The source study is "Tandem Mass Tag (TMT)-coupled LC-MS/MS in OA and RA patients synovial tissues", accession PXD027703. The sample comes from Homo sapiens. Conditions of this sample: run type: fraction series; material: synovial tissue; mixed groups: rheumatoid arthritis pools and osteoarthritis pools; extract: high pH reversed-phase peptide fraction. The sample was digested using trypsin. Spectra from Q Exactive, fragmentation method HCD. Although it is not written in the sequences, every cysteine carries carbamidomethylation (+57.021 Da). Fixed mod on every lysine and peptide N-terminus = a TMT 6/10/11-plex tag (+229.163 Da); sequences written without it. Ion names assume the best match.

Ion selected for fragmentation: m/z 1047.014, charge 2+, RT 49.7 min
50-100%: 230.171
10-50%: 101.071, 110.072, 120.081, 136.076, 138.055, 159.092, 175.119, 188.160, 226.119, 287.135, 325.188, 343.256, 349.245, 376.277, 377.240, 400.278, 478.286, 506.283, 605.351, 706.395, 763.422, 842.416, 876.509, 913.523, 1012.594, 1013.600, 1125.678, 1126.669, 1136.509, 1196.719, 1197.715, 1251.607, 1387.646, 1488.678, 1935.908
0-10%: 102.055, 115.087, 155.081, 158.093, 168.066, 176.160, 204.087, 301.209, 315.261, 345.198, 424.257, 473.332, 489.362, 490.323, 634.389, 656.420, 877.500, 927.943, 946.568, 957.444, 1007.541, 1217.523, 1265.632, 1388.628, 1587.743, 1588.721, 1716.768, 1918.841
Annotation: 175.119: y1, 842.416: y6, 957.444: y7, 1217.523: y9, 1387.646: y11, 1488.678: y12, 1587.743: y13, 1716.768: y14, 377.240: b1, 506.283: b2, 605.351: b3, 706.395: b4, 763.422: b5, 876.509: b6, 1007.541: b7, 1251.607: b9, 158.093: y1-NH3, 349.245: a1, 478.286: a2, 101.071: imm(Q), 102.055: imm(E), 120.081: imm(F), 136.076: imm(Y), 230.171: intact tag
Candidates: {"FEVTGLMEDTQYQFR": "99%"}
Mods: only the fixed ones; Calculated mass: 2092.0138 Da; Intensity explained: 47%; Bond coverage: 10 of 14; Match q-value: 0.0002; Source protein: Titin (TTN, Q8WZ42); Stretches of unproven order: T10-F14